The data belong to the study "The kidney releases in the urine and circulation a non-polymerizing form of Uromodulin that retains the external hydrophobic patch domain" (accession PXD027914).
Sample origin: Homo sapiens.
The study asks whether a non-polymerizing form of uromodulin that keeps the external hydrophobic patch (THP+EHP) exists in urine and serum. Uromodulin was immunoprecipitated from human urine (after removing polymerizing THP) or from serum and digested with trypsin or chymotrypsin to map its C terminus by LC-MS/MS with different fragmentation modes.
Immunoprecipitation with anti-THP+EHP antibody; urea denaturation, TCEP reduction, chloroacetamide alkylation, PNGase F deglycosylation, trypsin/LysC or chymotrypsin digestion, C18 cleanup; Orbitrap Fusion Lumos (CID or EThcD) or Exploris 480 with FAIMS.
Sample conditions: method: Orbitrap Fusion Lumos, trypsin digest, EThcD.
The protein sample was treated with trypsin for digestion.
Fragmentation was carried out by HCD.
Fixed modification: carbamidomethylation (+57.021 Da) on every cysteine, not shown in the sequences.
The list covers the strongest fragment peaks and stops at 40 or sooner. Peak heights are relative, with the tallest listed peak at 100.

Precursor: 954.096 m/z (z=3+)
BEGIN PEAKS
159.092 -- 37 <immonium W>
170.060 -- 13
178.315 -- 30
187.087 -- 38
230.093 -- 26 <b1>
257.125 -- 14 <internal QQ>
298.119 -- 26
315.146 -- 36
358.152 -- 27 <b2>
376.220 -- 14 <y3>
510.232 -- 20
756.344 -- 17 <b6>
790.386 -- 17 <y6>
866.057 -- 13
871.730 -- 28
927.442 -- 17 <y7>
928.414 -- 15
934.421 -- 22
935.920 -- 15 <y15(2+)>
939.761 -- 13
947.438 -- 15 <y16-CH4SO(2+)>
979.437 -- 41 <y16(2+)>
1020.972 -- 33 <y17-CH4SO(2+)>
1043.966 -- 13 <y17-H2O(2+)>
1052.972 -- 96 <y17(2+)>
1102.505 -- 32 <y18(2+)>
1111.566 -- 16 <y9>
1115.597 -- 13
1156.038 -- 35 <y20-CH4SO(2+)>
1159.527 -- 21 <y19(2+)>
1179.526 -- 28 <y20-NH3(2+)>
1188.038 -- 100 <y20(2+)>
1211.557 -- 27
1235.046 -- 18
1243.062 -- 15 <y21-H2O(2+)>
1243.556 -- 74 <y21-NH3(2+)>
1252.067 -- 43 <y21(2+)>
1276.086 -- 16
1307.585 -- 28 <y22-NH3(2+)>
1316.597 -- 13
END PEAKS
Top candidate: (+43.01)-WQQGNVFSCSVM(+15.99)HEALHNHYTQK - 0.65; alternatively other - 0.35
Neutral mass: 2859.266 Da